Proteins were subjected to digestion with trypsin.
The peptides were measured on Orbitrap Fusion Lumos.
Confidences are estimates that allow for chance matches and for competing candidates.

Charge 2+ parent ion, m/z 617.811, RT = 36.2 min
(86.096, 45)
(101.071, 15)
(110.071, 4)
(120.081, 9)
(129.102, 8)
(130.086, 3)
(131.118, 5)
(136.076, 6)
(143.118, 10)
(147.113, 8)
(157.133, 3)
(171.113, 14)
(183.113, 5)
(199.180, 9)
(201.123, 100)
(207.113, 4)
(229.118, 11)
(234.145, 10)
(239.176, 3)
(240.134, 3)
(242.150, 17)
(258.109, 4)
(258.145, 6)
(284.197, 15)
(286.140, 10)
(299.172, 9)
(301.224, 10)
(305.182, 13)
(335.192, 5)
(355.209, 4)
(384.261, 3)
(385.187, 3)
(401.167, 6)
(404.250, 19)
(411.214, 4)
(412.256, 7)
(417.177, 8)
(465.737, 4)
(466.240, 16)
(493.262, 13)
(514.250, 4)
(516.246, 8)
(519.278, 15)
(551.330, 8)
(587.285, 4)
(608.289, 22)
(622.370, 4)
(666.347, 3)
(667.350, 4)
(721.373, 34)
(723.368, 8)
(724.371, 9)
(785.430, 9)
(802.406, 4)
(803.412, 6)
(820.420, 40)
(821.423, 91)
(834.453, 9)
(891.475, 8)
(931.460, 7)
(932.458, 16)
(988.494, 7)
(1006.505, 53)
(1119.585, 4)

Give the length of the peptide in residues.
Its length is 12 residues.

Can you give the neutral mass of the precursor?
1233.607 Da, calculated as (m/z − 1.00728) × 2.

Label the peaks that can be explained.
a_2 (201.123), y_10 (1006.505), L/I immonium (86.096), y_7 (721.373), y_6 (608.289), int(GII) (284.197), int(GI) (171.113), y_5 (493.262), b_2 (229.118), int(GI-CO) (143.118), y_2 (234.145), int(IDG) (286.140), y_8 (834.453), y_1-H2O (129.102), y_1 (147.113), y_9 (891.475), y_10-H2O (988.494), b_4 (401.167), y_3 (335.192), y_11 (1119.585), b_5 (514.250), y_1-NH3 (130.086)

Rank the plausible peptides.
DIDGIIDSATSK
Est. probability: 0.99

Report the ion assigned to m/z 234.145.
Ion: y_2. m/z: 234.145. Corresponds to the last 2 residues (SK), charge 1+.

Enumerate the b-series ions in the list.
b2, b4 and b5.